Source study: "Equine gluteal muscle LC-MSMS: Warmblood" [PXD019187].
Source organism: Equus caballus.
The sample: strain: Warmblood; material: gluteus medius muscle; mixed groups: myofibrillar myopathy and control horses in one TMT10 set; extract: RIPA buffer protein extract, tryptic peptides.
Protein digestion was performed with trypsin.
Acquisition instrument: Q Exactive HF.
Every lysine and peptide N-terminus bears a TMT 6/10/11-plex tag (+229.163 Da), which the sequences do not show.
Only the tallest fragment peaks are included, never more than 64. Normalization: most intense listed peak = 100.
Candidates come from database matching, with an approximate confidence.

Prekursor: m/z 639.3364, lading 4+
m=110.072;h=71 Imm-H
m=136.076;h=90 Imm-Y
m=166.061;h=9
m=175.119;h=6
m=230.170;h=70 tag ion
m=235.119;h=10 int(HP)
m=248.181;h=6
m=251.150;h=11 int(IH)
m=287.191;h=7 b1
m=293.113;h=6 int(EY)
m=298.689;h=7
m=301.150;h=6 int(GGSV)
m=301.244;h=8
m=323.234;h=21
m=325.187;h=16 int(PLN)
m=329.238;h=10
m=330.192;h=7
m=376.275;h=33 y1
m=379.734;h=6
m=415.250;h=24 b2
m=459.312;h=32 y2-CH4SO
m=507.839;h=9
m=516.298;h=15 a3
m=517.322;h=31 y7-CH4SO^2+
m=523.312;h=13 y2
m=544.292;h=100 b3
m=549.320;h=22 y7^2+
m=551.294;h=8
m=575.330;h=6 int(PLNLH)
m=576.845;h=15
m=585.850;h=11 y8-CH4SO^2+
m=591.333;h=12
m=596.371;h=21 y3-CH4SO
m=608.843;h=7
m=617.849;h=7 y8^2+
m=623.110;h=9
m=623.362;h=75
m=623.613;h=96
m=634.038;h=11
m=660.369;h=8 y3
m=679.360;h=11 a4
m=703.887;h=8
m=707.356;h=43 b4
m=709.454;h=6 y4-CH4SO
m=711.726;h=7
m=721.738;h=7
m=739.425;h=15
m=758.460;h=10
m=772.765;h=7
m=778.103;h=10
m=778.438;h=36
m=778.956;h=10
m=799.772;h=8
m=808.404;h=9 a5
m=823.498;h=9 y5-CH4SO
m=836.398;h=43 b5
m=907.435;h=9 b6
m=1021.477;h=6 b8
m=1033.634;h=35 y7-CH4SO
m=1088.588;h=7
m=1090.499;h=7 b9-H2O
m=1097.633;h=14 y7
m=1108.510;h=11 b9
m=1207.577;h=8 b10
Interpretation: GQEYEAGGSVIHPLNLHM[Oxidation]K
Conf.: 99%
Not ruled out: none
Modifications: oxidation on M18
Monoisotopic mass: 2553.3415 Da
Error: -9.8 ppm
Share of listed intensity explained: 65%
Bond coverage: 14 of 18
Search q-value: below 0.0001
Protein: Prenylcysteine oxidase 1 (PCYOX1, F6TMF6)
Protein positions: 82-100
Taxon: Equus caballus
Observed mass: 2553.316 Da